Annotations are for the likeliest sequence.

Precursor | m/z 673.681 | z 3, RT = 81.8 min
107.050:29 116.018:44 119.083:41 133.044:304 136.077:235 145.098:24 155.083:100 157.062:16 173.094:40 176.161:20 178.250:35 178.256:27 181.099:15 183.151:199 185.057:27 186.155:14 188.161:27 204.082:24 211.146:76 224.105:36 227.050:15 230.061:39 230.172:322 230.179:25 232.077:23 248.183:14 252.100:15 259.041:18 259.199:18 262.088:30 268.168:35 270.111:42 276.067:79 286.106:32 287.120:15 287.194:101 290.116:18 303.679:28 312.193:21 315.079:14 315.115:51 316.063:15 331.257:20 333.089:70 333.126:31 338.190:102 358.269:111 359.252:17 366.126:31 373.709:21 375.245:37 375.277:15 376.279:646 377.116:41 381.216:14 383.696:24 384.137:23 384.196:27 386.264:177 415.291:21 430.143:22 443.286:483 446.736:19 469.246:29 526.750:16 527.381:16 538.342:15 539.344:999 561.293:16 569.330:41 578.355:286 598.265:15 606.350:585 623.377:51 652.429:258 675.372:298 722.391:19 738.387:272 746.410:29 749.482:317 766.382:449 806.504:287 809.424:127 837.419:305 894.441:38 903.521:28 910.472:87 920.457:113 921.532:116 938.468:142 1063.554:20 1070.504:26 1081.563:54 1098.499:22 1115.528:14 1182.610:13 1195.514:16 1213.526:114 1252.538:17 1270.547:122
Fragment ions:
539.34 y2
376.28 y1
606.35 b4
443.29 b3
766.38 b5
230.17 cleaved tag
749.48 y4
837.42 b6
133.04 imm C(cam)
806.50 y5
578.36 a4
738.39 a5
652.43 y3
136.08 imm Y
183.15 internal PL-28
386.26 b2
938.47 b7
809.42 a6
1270.55 b10
921.53 y6
1213.53 b9
920.46 b7-18
358.27 a2
287.19 b1
155.08 internal GP
910.47 a7
276.07 internal C[Carbamidomethyl]D
211.15 internal PL
333.09 internal C[Carbamidomethyl]DG
1081.56 y7
315.12 internal C[Carbamidomethyl]AT-18
270.11 internal DGP
377.12 internal TC[Carbamidomethyl]D
173.09 internal AT
375.25 y4(2+)
268.17 internal GPL
333.13 internal C[Carbamidomethyl]AT
262.09 internal TC[Carbamidomethyl]
903.52 y6-18
1070.50 a8
204.08 internal C[Carbamidomethyl]A-28
145.10 internal AT-28
232.08 internal C[Carbamidomethyl]A
1098.50 b8
430.14 internal C[Carbamidomethyl]DGP
415.29 a3
1063.55 y7-18
259.20 a1
1252.54 b10-18
359.25 y1-17
1195.51 b9-18
1182.61 y8
Assignment: [TMT6plex]-GVGYC[Carbamidomethyl]ATC[Carbamidomethyl]DGPLYK[TMT6plex]
Assignment confidence: near certain, 99%
Calculated mass: 2018.0007 Da
Share of listed intensity explained: 84%
Cleavages seen: 13 of 13
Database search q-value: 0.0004
Protein match: Thioredoxin-disulfide reductase (Dhaf_2475, B8FU89)
Residues: 133-146
Measured neutral mass: 2018.021 Da

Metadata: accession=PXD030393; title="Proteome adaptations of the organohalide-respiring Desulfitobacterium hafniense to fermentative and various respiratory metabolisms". The material is from Desulfitobacterium hafniense DCB-2. Protease: trypsin. The peptide ions were fragmented by HCD; the mass spectrometer was Orbitrap Fusion Lumos.